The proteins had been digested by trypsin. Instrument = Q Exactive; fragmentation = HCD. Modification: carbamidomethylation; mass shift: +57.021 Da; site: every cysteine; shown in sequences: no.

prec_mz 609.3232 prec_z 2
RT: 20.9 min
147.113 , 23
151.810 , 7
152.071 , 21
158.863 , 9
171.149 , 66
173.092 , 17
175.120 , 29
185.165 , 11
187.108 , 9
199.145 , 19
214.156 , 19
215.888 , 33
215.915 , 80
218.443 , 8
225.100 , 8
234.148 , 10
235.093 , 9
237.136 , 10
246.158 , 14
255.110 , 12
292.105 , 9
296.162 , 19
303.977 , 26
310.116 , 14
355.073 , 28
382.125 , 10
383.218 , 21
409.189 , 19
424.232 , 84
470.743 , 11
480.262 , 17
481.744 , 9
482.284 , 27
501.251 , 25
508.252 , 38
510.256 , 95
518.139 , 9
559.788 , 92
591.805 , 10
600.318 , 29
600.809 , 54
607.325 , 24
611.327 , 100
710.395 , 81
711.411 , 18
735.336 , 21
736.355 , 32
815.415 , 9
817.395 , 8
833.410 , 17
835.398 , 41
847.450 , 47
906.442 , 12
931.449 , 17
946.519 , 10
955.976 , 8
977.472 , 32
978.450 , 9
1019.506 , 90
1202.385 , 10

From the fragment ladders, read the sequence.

The precursor appears at m/z 609.3232 with charge 2+; its neutral mass is 1216.632 Da.

y ladder, read from the C-terminal end, beginning with water plus a proton (19.018):
y1 175.120: +156.102 = R
y2 246.158: +71.038 = A
y3 383.218: +137.060 = H
y4 482.284: +99.066 = V
y5 611.327: +129.043 = E
y6 710.395: +99.068 = V
y7 847.450: +137.055 = H
y9 1019.506: +172.056 = possibly D + G
What is left from the last y ion to MH+: 198.13 = possibly V + V

b ions: N-terminus first, starting mass one proton (1.007):
b2 199.145: +198.138 = possibly V + V
b 508.252: +309.107 = an unresolved gap
b 607.325: +99.073 = V
b 736.355: +129.030 = E

That gives <gap 198.138><gap 172.056>HVEVHAR; these steps do not settle the rest.

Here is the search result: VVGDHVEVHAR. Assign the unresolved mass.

Gap 198.138 -> VV (198.137)
Gap 172.056 -> GD (172.048)
The peptide's calculated mass is 1216.631 Da.

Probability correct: 99%
Matched peaks:
y1 175.120
y2 246.158
y3 383.218
y4 482.284
y5 611.327
y6 710.395
y7 847.450
y7^2+ 424.232
y8^2+ 481.744
y9 1019.506
y9^2+ 510.256
y10^2+ 559.788
b2 199.145
b5 508.252
b6 607.325
b7 736.355
y9-H2O^2+ 501.251
a2 171.149
precursor-H2O^2+ 600.318
precursor-NH3^2+ 600.809
int(HV) 237.136
int(GDH) 310.116